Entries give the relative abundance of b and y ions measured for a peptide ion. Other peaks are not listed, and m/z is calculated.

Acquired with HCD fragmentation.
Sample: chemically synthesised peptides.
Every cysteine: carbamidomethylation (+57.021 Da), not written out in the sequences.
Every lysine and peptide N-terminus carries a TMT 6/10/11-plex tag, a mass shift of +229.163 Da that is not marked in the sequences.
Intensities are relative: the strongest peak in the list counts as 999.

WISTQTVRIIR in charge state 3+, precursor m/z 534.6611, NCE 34
175.119;999 y1
279.198;50 y4(2+)
288.203;120 y2
328.732;90 y5(2+)
379.256;50 y6(2+)
401.287;170 y3
416.250;340 b1
443.285;50 y7(2+)
493.809;70 y8(2+)
529.334;719 b2
537.325;280 y9(2+)
593.867;519 y10(2+)
601.348;360 b8(2+)
616.366;360 b3
657.890;460 b9(2+)
714.432;739 b10(2+)
717.413;240 b4
757.504;40 y6
845.472;110 b5
946.520;70 b6

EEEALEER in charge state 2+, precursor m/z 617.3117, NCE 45
175.119;999 y1
304.162;280 y2
359.213;150 b1
433.204;40 y3
488.255;130 b2
617.298;430 b3
688.335;260 b4
746.368;50 y6
801.419;100 b5
875.411;80 y7

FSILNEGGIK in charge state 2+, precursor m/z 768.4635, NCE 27
376.276;999 y1
377.239;759 b1
464.271;490 b2
489.360;120 y2
546.381;180 y3
577.355;639 b3
603.403;819 y4
690.439;589 b4
732.445;300 y5
804.482;250 b5
846.488;490 y6
933.524;380 b6
959.572;370 y7
990.546;60 b7
1047.567;100 b8
1072.656;100 y8
1159.688;250 y9
1160.651;330 b9

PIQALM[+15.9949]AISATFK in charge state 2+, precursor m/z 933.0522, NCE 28
376.276;999 y1
440.307;579 b2
523.344;320 y2
568.366;500 b3
624.392;280 y3
639.403;450 b4
695.429;250 y4
752.487;450 b5
782.461;460 y5
895.545;280 y6
899.522;180 b6
966.582;290 y7
970.559;180 b7
1083.643;300 b8
1113.618;120 y8
1170.675;90 b9
1226.702;110 y9
1297.739;140 y10

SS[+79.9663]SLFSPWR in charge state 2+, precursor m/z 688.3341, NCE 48
175.119;999 y1
317.202;290 b1
361.198;50 y2
458.251;270 y3
484.201;30 b2
545.283;110 y4
571.233;30 b3
684.317;50 b4
692.352;60 y5
805.436;40 y6
892.468;40 y7

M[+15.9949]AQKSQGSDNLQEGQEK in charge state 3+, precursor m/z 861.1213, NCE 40
376.276;809 y1
377.206;90 b1
448.243;30 b2
505.318;509 y2
510.799;40 b5(2+)
633.377;150 y3
690.398;999 y4
704.369;80 b9(2+)
761.390;140 b10(2+)
819.441;699 y5
946.483;70 b13(2+)
947.500;420 y6
1003.531;70 y14(2+)
1060.584;170 y7
1067.561;40 y15(2+)
1103.079;110 y16(2+)
1174.627;310 y8
1289.653;70 y9
1376.686;40 y10
1433.707;100 y11
1648.798;40 y13

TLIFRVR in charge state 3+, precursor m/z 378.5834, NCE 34
175.119;400 y1
215.648;20 y3(2+)
274.187;180 y2
289.182;60 y4(2+)
331.218;440 b1
345.724;50 y5(2+)
402.266;160 y6(2+)
430.288;40 y3
430.781;330 b5(2+)
444.302;999 b2
557.386;240 b3
577.357;80 y4
690.441;30 y5
704.454;40 b4
803.525;30 y6